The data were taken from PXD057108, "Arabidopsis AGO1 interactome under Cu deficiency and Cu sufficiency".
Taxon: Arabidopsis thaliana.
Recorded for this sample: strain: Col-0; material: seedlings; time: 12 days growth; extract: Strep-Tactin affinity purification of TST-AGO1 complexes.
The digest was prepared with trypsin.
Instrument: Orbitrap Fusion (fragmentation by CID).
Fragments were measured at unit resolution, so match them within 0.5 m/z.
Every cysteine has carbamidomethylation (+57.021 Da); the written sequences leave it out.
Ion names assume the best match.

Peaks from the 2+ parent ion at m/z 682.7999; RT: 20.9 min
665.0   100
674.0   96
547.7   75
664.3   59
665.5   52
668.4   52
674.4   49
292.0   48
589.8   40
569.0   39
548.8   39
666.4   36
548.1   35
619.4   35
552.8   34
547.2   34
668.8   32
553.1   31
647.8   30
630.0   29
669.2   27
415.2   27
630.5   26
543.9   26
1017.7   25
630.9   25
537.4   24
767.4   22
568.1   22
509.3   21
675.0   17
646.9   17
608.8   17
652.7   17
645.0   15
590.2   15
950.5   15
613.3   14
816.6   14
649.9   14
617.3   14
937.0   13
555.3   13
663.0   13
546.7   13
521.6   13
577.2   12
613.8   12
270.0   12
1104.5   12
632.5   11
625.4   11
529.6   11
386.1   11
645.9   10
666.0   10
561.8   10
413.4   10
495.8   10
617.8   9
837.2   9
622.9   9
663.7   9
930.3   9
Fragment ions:
415.2: y4
666.4: y6
767.4: y7
930.3: y8
1017.7: y9
509.3: y9^2+
617.3: y11^2+
950.5: b8
552.8: y10^2+ or b10^2+
1104.5: y10 or b10
674.0: precursor-H2O^2+
Ranked matches:
1. MESSYTHNGPNK, secure
Modifications: none; Explained intensity: 19%; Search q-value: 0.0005; Neutral mass: 1363.585 Da; Order not fixed by the main ion series: E2-S3, H7-N8, G9-K12